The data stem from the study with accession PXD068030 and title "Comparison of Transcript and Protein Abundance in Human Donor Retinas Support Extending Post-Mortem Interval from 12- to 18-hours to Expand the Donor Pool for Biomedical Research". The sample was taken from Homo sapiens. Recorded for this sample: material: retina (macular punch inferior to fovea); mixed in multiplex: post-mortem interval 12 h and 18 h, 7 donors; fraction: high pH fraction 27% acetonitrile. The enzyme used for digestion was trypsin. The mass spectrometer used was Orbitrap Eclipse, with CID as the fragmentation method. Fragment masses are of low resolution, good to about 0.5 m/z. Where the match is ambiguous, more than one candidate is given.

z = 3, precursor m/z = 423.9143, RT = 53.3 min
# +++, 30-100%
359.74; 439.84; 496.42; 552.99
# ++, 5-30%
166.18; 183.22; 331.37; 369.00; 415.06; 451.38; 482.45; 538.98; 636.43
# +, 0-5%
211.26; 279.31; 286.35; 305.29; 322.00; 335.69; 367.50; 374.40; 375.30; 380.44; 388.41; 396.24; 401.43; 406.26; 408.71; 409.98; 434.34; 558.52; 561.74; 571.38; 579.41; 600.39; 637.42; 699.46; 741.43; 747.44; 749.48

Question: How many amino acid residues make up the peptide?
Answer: Number of residues: 8.

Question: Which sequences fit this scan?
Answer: (tmtpro)-EHVAHLLF (near certain, 99%)

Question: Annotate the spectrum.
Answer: 496.42 [b6++]; 552.99 [b7++]; 439.84 [b5++]; 369.00 [b7+++]; 331.37 [b6+++]; 166.18 [y1+]; 279.31 [y2+]; 286.35 [b2++]; 406.26 [a1+]; 571.38 [b2+]; 741.43 [b4+]; 600.39 [y5+]; 699.46 [y6+]

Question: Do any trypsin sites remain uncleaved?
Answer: No site was missed.

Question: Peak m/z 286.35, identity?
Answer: The ion b2++ accounts for m/z 286.35: the first 2 residues (EH), charge 2+.